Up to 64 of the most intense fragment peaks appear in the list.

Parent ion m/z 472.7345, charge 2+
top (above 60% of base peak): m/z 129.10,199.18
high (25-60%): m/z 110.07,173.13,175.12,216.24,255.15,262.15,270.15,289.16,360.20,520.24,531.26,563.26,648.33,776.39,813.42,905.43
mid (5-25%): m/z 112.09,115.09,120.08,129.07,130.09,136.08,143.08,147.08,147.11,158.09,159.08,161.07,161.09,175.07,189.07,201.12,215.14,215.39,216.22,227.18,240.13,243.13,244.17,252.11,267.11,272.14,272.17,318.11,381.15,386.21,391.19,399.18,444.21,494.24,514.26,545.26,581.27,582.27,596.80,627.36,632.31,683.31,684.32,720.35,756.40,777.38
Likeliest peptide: MGEAGVQPR
Confidence: 30%
Next best: MGELQNPR [30%]
Peak assignments, assuming the first:
mz,ion
112.09,imm. R-NH3
158.09,y1-NH3
161.07,a2
175.12,y1
189.07,b2
255.15,y2-NH3
270.15,y5-NH3²⁺
272.17,y2
318.11,b3
627.36,y6
756.40,y7
813.42,y8

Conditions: The sample was taken from Brachypodium distachyon. Sample details: material: leaf; health: healthy; extract: co-immunoprecipitation eluate, in-gel trypsin digest. enzyme=trypsin. Measurements were performed with Q Exactive HF as the instrument. The peak lists were processed by MaxQuant, which moves fragments of known charge to their 1+ m/z.